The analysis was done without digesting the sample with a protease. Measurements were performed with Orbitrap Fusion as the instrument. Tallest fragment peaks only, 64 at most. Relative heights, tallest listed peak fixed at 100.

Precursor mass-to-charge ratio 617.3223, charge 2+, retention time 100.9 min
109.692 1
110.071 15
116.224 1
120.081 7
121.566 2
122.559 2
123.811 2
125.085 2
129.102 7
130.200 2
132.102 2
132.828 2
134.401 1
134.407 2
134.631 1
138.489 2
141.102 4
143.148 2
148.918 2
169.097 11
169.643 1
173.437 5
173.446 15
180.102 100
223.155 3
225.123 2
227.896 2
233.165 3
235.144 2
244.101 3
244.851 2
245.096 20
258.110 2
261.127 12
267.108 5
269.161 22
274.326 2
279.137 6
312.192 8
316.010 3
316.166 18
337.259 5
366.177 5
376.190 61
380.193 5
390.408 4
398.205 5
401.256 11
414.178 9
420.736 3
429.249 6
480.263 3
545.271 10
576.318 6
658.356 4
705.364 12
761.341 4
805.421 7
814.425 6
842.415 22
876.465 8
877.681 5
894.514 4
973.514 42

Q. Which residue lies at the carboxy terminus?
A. Leucine or isoleucine, symbol L/I.

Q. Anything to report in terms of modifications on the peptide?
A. Yes, this peptide has oxidation on M2.

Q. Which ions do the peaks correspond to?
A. 132.102 [y(1) +I]; 269.161 [y(2) +H]; 398.205 [y(3) +E]; 545.271 [y(4) +F]; 658.356 [y(5) +I]; 805.421 [y(6) +F]; 876.465 [y(7) +A]; 973.514 [y(8) +P]; 261.127 [b(2) +IM(ox)]; 380.193 [y(3)-H2O]; 316.166 [int PAF]; 414.178 [int FEH]; 429.249 [int PAFI]; 576.318 [int PAFIF]; 705.364 [int PAFIFE]; 110.071 [immonium H]; 120.081 [immonium F]

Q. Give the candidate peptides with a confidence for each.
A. IM(ox)PAFIFEHI, confident

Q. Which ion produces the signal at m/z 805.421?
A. m/z 805.421 is identified as y(6), representing the last 6 residues (FIFEHI), charge 1+.

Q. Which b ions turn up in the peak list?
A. b2.

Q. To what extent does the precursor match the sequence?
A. Expected m/z 617.3205; deviation +3.0 ppm.

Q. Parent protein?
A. Syntenin-1 (SDCBP, O00560), residues 269 to 278.